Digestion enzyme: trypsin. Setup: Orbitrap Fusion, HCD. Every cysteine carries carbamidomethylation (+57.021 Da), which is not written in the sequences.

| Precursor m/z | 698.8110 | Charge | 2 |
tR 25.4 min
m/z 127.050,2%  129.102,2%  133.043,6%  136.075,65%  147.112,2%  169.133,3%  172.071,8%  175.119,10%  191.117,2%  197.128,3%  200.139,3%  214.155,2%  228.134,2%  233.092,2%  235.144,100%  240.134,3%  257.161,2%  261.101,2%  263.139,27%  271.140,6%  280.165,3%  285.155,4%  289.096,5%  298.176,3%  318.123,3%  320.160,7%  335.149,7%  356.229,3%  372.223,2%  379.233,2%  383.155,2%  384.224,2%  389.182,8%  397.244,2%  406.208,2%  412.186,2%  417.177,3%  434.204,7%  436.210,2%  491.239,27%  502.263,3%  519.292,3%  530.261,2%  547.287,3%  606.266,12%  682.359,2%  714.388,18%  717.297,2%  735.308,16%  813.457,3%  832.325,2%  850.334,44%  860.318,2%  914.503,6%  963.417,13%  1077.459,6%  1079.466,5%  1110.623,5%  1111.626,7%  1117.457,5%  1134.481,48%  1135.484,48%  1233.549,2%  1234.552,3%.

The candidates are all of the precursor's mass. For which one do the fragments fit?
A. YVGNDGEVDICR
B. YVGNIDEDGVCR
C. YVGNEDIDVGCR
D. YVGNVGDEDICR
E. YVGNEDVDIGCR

B
Matched b and y ion counts: 10 for A, 13 for B, 11 for C, 9 for D and 9 for E.

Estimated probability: 0.99
Matched peaks: 175.12 (y1+), 335.15 (y2+), 491.24 (y4+), 606.27 (y5+), 735.31 (y6+), 850.33 (y7+), 1077.46 (y9+), 1134.48 (y10+), 1233.55 (y11+), 263.14 (b2+), 320.16 (b3+), 434.20 (b4+), 547.29 (b5+), 318.12 (y2-NH3+), 717.30 (y6-H2O+), 832.33 (y7-H2O+), 1117.46 (y10-NH3+), 417.18 (b4-NH3+), 530.26 (b5-NH3+), 235.14 (a2+), 406.21 (a4+), 519.29 (a5+), 172.07 (internal-GN), 200.14 (internal-NI-CO), 228.13 (internal-NI), 271.14 (internal-VGN), 285.16 (internal-GNI), 384.22 (internal-VGNI), 133.04 (immonium C(cam)), 136.08 (immonium Y), 1135.48 (y10+ iso1), 1234.55 (y11+ iso1)